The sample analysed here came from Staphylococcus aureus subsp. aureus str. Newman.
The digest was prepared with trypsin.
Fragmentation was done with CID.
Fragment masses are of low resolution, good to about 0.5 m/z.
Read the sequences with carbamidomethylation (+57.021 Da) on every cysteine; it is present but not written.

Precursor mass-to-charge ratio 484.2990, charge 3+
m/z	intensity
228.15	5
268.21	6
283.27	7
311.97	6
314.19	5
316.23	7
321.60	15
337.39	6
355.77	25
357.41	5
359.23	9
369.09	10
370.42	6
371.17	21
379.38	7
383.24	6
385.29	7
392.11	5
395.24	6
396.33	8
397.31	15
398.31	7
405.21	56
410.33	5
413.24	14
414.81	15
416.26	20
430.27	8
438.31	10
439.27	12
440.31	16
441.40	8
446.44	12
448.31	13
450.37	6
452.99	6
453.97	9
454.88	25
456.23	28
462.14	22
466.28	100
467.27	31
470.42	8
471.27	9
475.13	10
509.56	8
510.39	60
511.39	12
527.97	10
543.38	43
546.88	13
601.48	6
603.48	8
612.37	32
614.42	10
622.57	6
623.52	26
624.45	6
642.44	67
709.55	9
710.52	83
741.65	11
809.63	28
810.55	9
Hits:
  GGLMALVVSLIELK(+8.01) (confident)
Modified residues: a heavy SILAC label on K14
Elemental formula: C60[13C]6H119N13[15N]2O18S
Theoretical neutral mass: 1449.8720 Da
Mass error: +2.2 ppm
Intensity explained: 51%
Cleavages seen: 10 of 13
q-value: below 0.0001
Protein match: Probable succinyl-diaminopimelate desuccinylase (NWMN_1929, A0A0H3K9H0)
Organism: Staphylococcus aureus
Neutral mass: 1449.875 Da
Stretches of unproven order: G1-L3, L13-K14
Assignments:
m/z 228.15: b3
m/z 268.21: y2
m/z 355.77: y6++
m/z 359.23: b4
m/z 379.38: y3-H2O
m/z 397.31: y3
m/z 405.21: y7++
m/z 414.81: b9++
m/z 430.27: b5
m/z 454.88: y8++
m/z 471.27: b10++
m/z 510.39: y4
m/z 527.97: b11++
m/z 543.38: b6
m/z 546.88: y10++
m/z 612.37: y11++
m/z 623.52: y5
m/z 642.44: b7
m/z 710.52: y6
m/z 741.65: b8
m/z 809.63: y7